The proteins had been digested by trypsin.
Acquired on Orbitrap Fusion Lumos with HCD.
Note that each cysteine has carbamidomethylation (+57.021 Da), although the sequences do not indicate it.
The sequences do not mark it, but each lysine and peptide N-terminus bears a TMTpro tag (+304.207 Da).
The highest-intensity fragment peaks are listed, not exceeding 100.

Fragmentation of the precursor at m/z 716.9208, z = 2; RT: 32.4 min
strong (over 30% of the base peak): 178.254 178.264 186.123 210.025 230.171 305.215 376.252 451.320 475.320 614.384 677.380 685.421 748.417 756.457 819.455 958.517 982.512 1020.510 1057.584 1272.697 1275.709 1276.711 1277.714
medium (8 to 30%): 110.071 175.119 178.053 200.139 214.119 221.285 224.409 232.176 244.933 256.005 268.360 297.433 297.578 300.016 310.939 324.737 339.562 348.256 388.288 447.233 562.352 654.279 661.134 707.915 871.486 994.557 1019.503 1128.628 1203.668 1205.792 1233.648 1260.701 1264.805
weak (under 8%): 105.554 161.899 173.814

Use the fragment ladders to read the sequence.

For precursor m/z 716.9208 and charge 2+: neutral mass 1431.827 Da.

y ladder, starting at 19.018 for water plus a proton, read from the C-terminus:
y1 451.320: +432.302 = K(+304.21)
y2 614.384: +163.064 = Y
y3 685.421: +71.037 = A
y4 756.457: +71.036 = A
y5 871.486: +115.029 = D
y6 958.517: +87.031 = S
y7 1057.584: +99.067 = V
End of the y ladder to MH+: 375.25 = A with the terminal +304.21

b series, read from the N-terminus, starting from a proton (1.007):
b1 376.252: +375.245 = A with the terminal +304.21
b2 475.320: +99.068 = V
b3 562.352: +87.032 = S
b4 677.380: +115.028 = D
b5 748.417: +71.037 = A
b6 819.455: +71.038 = A
b7 982.512: +163.057 = Y
MH+ minus water minus the last b ion: 432.31 = K(+304.21)

AVSDAAYK, calculated mass 1431.822 Da, is the peptide that was matched.

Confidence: firm, 99%
Fragment assignments:
m/z 451.320: y1
m/z 614.384: y2
m/z 685.421: y3
m/z 756.457: y4
m/z 871.486: y5
m/z 958.517: y6
m/z 1057.584: y7
m/z 376.252: b1
m/z 475.320: b2
m/z 562.352: b3
m/z 677.380: b4
m/z 748.417: b5
m/z 819.455: b6
m/z 982.512: b7
m/z 348.256: a1
m/z 707.915: p-H2O(2+)
m/z 305.215: cleaved tag